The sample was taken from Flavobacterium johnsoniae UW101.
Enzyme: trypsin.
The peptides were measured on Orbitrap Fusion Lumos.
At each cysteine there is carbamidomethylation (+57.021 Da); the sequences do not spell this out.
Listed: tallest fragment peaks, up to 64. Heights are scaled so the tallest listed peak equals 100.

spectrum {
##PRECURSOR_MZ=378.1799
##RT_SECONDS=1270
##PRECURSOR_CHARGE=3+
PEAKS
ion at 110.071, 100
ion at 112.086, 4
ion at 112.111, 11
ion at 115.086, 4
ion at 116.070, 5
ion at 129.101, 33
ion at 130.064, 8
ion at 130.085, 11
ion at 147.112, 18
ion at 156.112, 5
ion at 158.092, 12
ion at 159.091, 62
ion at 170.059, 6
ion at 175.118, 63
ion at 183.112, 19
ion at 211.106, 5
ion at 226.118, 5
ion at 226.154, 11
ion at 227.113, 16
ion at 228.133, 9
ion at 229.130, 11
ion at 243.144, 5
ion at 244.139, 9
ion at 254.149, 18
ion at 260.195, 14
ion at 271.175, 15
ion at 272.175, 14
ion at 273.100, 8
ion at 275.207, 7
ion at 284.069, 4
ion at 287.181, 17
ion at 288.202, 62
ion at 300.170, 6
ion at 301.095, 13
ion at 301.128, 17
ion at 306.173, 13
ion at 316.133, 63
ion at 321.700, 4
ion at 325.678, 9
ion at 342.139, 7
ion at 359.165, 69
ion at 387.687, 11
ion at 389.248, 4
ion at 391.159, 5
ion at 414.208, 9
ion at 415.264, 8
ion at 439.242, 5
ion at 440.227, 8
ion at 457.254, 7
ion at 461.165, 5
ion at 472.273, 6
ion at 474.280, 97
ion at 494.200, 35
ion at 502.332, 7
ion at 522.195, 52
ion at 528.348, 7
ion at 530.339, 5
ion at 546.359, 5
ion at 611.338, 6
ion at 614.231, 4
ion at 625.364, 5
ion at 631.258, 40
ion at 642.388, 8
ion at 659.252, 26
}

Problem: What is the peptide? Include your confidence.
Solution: {"SRDM[+31.9898]HWLR": 0.90}

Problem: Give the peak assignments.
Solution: {"110.071": "Imm-H", "112.086": "Imm-R-17", "158.092": "y1-17", "159.091": "Imm-W", "175.118": "y1", "227.113": "b2-17", "229.130": "y3-17^2+", "244.139": "b2", "271.175": "y2-17", "272.175": "int WL-28", "273.100": "int M[+31.9898]H-28", "288.202": "y2", "300.170": "int WL", "301.095": "int M[+31.9898]H", "306.173": "y4^2+", "342.139": "b3-17", "359.165": "b3", "387.687": "y5^2+", "457.254": "y3-17", "474.280": "y3", "494.200": "a4", "522.195": "b4", "611.338": "y4", "631.258": "a5", "659.252": "b5"}

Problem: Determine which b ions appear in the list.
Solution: b2, b3, b4 and b5.